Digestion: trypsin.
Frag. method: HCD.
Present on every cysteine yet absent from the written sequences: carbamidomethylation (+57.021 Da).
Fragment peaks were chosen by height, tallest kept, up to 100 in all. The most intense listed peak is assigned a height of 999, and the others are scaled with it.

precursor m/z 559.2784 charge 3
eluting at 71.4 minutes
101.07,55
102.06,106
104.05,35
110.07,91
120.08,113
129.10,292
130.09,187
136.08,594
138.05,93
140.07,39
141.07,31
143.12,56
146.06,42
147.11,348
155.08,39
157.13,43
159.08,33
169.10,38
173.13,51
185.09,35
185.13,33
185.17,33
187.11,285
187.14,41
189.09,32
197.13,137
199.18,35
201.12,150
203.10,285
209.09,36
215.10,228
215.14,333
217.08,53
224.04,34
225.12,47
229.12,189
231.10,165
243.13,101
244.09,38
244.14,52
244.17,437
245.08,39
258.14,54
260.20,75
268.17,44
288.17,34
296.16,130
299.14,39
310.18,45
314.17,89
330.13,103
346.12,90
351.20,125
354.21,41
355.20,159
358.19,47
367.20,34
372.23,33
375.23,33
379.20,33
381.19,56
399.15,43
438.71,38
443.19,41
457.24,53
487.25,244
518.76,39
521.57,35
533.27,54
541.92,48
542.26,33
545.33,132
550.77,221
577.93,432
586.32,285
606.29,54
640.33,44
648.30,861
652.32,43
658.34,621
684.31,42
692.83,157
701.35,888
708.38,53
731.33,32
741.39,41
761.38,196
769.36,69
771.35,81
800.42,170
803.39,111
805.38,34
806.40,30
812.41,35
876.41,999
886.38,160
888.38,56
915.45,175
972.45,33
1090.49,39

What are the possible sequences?
SRTSTDLDVDVDQPK
Probability correct: 0.99
Lower-ranked matches: none

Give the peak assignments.
ion	m/z
immonium Q	101.07
y1-H2O	129.10
y1-NH3	130.09
y1	147.11
internal DV-CO	187.11
internal TS	189.09
internal DL-CO	201.12
internal DV	215.10
internal TD	217.08
internal DL	229.12
internal DQ	244.09
b2	244.14
y2	244.17
internal VDV	314.17
internal DVD	330.13
y3-H2O	354.21
y3-NH3	355.20
y3	372.23
b7²⁺	381.19
b8²⁺	438.71
y4	487.25
b5	533.27
y5	586.32
b6	648.30
y6-NH3	684.31
y6	701.35
b7	761.38
y7	800.42
b8	876.41
y8	915.45
b10	1090.49

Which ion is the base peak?
That's b8 at m/z 876.41, in other words the first 8 residues (SRTSTDLD), charge 1+.

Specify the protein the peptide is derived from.
Latent-transforming growth factor beta-binding protein 1 (LTBP1, Q14766), residues 1329 to 1343.

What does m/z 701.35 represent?
The peak at m/z 701.35 is the ion y6, which here means the last 6 residues (DVDQPK), charge 1+.

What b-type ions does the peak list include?
b2, b5, b6, b7, b8 and b10.